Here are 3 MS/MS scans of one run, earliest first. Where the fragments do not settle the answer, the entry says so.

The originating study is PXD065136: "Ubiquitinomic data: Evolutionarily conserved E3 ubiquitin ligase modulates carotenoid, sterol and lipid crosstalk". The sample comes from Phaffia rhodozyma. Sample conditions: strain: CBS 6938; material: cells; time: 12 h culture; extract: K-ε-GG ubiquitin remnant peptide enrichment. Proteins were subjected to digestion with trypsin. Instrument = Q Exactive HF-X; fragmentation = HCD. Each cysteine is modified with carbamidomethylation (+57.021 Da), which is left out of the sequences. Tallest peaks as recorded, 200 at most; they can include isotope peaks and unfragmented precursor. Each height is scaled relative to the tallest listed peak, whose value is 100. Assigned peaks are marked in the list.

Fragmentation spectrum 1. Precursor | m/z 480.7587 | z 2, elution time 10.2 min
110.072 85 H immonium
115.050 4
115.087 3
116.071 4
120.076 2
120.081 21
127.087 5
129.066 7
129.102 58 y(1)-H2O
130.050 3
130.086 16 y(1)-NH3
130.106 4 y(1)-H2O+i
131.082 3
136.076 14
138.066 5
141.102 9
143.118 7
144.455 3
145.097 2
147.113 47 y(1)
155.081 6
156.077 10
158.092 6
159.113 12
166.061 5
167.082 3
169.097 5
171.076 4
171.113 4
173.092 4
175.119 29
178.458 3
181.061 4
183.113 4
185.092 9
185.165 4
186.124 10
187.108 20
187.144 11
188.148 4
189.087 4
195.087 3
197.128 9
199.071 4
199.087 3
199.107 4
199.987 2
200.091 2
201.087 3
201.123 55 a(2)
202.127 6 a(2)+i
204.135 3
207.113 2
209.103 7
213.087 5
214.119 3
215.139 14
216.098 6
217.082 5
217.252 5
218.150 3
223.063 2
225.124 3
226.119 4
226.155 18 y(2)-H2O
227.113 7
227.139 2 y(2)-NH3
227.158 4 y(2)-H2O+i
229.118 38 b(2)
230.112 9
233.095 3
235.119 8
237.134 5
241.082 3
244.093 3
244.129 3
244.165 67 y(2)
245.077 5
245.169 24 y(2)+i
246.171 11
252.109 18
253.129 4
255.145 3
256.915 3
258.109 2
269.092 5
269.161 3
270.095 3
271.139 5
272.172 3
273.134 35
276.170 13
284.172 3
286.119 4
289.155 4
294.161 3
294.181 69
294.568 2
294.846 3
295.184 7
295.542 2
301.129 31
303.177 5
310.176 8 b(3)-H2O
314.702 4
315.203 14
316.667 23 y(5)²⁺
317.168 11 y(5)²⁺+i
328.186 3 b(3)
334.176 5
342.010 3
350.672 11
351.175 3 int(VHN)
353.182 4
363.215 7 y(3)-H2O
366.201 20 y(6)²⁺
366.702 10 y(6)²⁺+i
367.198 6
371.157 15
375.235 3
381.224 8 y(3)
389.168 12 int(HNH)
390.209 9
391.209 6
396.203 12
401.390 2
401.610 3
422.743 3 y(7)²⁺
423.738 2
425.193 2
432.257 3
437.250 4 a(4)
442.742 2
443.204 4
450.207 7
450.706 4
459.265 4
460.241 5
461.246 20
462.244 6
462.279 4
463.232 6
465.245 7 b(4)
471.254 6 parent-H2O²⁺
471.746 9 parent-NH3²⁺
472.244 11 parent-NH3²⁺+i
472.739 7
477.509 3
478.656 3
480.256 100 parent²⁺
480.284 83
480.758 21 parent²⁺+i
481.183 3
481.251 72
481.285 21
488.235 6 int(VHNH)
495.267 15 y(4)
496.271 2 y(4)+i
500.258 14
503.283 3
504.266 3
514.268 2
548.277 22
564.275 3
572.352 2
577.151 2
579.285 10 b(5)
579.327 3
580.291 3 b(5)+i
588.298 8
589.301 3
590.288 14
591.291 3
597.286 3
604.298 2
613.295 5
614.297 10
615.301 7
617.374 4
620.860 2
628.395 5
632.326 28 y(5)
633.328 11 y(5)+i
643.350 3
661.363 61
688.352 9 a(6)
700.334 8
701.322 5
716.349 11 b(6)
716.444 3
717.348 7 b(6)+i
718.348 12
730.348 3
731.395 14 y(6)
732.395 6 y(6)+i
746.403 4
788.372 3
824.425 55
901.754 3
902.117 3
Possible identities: {"DLVHNHPK picked at isotope +1": "99%"}
Modified residues: none

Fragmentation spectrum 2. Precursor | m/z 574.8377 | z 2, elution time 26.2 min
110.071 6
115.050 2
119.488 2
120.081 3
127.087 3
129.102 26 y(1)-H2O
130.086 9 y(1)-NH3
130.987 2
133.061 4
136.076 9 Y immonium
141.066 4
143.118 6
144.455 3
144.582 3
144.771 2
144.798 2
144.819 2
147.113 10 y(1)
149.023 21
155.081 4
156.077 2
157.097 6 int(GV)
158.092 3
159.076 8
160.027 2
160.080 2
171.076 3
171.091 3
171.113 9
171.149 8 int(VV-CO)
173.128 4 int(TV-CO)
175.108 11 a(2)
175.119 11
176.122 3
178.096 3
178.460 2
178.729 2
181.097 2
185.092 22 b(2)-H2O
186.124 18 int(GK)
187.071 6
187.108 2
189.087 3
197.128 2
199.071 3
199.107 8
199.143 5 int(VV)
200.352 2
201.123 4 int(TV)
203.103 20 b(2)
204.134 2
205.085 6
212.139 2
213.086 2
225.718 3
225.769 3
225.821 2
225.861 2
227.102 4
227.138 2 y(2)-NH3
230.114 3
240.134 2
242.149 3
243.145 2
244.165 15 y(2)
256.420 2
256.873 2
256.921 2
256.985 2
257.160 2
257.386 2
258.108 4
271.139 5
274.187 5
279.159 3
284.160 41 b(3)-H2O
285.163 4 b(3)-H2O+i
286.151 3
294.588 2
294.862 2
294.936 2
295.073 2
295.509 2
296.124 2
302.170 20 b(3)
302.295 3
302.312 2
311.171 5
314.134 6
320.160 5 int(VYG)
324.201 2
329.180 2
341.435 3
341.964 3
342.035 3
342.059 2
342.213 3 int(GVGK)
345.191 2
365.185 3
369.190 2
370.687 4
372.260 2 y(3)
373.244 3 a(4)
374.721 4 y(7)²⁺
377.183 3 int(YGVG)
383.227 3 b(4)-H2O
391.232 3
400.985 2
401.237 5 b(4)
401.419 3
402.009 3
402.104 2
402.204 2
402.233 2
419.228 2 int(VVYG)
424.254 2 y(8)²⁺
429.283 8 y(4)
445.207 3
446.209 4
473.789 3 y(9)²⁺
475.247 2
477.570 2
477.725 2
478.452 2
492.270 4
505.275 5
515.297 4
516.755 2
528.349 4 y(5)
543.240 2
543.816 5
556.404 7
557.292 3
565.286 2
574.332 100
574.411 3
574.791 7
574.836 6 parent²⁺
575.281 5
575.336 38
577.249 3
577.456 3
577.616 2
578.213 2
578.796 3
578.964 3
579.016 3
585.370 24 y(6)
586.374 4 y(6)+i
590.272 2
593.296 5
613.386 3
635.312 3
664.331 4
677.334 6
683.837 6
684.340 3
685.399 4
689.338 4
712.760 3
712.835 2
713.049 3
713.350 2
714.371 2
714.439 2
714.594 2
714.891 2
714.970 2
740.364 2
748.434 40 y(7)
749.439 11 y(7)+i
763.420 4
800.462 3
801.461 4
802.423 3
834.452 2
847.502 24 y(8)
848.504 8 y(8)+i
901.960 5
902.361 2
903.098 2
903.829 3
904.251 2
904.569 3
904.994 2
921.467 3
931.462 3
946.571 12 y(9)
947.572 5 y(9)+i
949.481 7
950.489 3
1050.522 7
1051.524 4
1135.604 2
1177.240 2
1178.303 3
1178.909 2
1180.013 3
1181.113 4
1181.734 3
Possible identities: {"TTVVYGVGKPK": "99%"}
Modified residues: none

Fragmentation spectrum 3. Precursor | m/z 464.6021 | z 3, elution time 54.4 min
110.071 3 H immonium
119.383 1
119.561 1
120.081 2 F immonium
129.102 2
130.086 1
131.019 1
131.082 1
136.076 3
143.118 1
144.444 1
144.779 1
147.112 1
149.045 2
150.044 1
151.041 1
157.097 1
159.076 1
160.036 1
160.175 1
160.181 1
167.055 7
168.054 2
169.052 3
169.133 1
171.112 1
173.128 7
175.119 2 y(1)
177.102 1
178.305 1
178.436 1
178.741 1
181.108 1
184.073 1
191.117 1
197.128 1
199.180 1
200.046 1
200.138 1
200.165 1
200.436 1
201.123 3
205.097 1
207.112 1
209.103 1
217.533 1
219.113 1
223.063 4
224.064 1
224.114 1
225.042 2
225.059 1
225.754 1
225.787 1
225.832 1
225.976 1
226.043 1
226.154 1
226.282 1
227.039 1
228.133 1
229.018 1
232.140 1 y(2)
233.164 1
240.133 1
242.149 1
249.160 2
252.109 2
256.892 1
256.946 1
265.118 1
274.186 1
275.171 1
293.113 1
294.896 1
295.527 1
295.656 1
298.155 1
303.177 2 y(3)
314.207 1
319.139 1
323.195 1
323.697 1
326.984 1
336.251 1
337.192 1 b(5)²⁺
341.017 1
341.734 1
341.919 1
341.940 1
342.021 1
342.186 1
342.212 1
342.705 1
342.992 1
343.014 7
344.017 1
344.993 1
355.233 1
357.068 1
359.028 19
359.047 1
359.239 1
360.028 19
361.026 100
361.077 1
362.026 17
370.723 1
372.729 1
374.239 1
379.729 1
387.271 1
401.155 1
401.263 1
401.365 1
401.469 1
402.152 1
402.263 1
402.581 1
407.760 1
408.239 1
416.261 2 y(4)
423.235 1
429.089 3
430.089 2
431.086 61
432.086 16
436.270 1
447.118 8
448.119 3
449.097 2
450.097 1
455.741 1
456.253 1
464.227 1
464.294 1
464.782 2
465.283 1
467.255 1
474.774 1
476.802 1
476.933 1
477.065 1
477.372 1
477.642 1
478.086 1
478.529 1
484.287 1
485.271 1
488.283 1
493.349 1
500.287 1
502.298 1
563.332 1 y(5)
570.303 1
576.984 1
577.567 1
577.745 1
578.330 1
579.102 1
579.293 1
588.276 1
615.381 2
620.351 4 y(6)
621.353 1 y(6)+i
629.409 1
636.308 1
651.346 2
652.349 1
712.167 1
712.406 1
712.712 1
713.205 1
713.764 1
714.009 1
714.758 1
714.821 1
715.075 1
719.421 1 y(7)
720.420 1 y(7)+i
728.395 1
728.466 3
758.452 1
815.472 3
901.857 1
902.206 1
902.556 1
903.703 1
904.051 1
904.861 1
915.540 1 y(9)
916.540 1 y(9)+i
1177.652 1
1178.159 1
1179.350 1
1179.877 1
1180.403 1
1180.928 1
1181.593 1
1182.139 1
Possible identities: {"HPK[GG]PVVGFIAGR": "75%"}